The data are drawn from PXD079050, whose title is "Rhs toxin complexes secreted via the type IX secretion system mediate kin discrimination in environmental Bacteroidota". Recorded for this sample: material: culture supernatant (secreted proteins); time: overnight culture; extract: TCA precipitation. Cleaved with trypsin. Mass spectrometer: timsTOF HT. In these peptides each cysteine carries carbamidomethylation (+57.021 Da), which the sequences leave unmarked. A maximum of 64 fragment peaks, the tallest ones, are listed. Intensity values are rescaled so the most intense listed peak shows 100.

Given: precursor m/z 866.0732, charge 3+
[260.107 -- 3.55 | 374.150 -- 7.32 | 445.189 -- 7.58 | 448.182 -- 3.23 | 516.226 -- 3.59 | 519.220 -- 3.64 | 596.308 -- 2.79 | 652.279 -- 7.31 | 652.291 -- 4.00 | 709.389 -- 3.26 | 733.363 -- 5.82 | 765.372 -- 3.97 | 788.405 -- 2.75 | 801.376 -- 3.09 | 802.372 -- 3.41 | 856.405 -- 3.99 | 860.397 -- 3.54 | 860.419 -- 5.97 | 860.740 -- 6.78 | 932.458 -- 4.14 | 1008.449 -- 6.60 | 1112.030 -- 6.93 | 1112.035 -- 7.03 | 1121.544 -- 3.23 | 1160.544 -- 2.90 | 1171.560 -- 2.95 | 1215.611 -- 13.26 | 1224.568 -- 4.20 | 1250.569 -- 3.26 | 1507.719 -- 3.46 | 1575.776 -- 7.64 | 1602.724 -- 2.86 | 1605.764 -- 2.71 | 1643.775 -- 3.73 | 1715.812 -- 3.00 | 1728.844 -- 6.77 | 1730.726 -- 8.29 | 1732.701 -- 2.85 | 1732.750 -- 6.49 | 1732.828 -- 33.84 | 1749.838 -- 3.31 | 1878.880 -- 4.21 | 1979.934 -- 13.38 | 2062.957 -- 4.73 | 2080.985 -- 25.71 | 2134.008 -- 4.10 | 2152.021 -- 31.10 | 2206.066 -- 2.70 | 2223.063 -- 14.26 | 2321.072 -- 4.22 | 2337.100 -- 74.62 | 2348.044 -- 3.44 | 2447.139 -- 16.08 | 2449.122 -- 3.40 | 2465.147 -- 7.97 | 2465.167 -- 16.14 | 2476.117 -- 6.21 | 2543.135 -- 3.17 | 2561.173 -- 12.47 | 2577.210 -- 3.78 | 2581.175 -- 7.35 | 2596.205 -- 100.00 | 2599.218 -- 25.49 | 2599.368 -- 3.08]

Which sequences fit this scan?
1) MQNAATTEELKEAFEDHQFQTK (confidence 0.99)

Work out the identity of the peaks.
788.405: y6, 1250.569: y10, 1507.719: y12, 1749.838: y14, 1878.880: y15, 1979.934: y16, 2080.985: y17, 2152.021: y18, 2223.063: y19, 1112.030: y19++, 2337.100: y20, 2465.167: y21, 260.107: b2, 374.150: b3, 445.189: b4, 516.226: b5, 1732.828: y14-NH3, 2062.957: y17-H2O, 2134.008: y18-H2O, 1160.544: y20-NH3++, 2447.139: y21-H2O, 1224.568: y21-NH3++, 860.397: prec-NH3+++, 2596.205: prec